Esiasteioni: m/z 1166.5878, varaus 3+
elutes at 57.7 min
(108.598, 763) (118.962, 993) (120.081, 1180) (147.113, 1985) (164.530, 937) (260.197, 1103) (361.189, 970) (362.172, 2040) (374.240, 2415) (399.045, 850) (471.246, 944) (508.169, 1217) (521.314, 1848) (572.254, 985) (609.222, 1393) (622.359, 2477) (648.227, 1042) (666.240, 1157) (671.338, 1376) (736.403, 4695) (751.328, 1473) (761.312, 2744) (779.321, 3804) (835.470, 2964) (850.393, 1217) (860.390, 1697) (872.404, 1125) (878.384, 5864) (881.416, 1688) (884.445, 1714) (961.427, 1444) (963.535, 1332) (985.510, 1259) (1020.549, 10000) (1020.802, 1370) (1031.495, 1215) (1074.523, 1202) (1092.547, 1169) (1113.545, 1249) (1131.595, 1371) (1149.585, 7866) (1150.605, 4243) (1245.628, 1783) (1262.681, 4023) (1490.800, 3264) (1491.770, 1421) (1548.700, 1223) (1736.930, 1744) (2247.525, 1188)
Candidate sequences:
#1 DGGYDTGLVTLENNVNVFVDLLEGQVNTFNLK	99%
Chemical formula: C155H241N39O53; Calculated mass: 3496.7362 Da; Precursor mass error: +1.5 ppm; Share of listed intensity explained: 75%; Backbone bonds with an ion: 19 of 31; Protein: Heat shock protein 70 (Celly_2124, F0REX0); Position in protein: 424-455; Organism: Cellulophaga lytica; Measured neutral mass: 3496.742 Da
Matched peaks: y9 = 1020.549, y10 = 1149.585, b9 = 878.384, y6 = 736.403, y11 = 1262.681, b8 = 779.321, y13 = 1490.800, y7 = 835.470, b8-H2O = 761.312, y5 = 622.359, y3 = 374.240, FVD internal = 362.172, y1 = 147.113, y4 = 521.314, y15 = 1736.930, b9-H2O = 860.390, a8 = 751.328, b10-H2O = 961.427, b6 = 609.222, y10-H2O = 1131.595, y8 = 963.535, b15 = 1548.700, b5 = 508.169, a9 = 850.393, b11-H2O = 1074.523, F immonium = 120.081, b7 = 666.240, y2 = 260.197, b7-H2O = 648.227, NVF internal = 361.189, DLLE internal = 471.246

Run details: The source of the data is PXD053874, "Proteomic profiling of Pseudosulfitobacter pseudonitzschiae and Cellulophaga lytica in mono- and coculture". Species in the dataset: Cellulophaga lytica and Pseudosulfitobacter pseudonitzschiae. Recorded for this sample: material: cells from agar colonies; medium: RMAR agar (1.2% agar). Proteins were subjected to digestion with trypsin. Instrument used: Orbitrap Exploris 480. Fragmentation used: HCD.